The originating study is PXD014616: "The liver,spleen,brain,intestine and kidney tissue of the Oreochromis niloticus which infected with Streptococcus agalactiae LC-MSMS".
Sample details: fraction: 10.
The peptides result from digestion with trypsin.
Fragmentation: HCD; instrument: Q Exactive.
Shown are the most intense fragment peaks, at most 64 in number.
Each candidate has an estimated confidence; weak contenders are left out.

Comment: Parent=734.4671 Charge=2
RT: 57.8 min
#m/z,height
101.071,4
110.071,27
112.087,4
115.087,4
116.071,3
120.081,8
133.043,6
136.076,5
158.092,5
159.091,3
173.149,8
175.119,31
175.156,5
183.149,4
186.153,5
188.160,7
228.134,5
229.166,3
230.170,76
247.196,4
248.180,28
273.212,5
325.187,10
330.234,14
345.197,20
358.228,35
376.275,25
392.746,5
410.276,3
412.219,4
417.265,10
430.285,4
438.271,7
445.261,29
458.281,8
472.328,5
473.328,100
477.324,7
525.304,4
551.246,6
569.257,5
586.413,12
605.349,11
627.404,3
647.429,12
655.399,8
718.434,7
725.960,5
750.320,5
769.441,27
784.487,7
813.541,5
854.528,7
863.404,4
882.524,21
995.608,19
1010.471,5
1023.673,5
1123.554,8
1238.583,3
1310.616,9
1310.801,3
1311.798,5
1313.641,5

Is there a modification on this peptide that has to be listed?
Yes, modified as follows: a TMT 6/10/11-plex tag on the N-terminus and a TMT 6/10/11-plex tag on K9.

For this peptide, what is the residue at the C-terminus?
Lysine (K).

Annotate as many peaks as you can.
mz,ion
376.275,y1 +K(tmt)
473.328,y2 +P
586.413,y3 +I
813.541,y5 +NI
1023.673,y7 +PI
358.228,b1 +(tmt)-Q
445.261,b2 +S
655.399,b4 +PI
769.441,b5 +N
882.524,b6 +I
995.608,b7 +I
330.234,a1
417.265,a2
627.404,a4
854.528,a6
725.960,p-NH3^2
228.134,internal IN
325.187,internal PIN
412.219,internal SPIN
438.271,internal PINI
101.071,Imm-Q
230.170,intact tag

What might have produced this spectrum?
(tmt)-QSPINIIPK(tmt)
Certainty: 99%
Probably mixed in: (tmt)-DLFLTC(cam)AQDR/2 at m/z 734.37, with y1 175.119, b2 458.281, b3 605.349, b4 718.434, y6 750.320, y7 863.404, y8 1010.471, y9 1123.554